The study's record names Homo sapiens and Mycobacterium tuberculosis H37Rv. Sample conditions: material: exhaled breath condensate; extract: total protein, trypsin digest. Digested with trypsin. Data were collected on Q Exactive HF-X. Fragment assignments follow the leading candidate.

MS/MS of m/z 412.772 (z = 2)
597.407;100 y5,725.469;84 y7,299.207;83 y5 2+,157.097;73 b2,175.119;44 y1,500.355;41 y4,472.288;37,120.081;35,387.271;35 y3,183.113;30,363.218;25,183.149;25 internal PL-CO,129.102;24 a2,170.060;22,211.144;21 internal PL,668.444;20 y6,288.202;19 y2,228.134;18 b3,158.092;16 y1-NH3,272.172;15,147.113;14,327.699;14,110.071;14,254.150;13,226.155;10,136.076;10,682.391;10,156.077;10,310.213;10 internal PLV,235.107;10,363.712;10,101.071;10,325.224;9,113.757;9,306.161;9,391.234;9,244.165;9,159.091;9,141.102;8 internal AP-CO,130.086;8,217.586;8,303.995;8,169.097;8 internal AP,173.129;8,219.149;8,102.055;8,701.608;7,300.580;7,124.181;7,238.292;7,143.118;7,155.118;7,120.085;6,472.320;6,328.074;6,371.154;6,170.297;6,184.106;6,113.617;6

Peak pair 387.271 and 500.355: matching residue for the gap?
The spacing comes out at 113.084. That corresponds to leucine or isoleucine (L/I), residue mass 113.084.

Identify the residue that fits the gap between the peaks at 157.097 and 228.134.
Here the gap is 71.037, a match for alanine (A) with its residue mass of 71.037.

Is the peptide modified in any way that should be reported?
No modifications to list.

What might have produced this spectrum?
VGAPLVLR - confident

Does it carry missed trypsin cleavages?
Count: 0.

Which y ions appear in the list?
y1, y2, y3, y4, y5, y6 and y7.

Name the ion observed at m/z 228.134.
What appears at m/z 228.134 is b3, namely the first 3 residues (VGA), charge 1+.

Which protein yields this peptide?
Homoserine dehydrogenase (hom, P9WPX1, Mycobacterium tuberculosis), residues 37 to 44.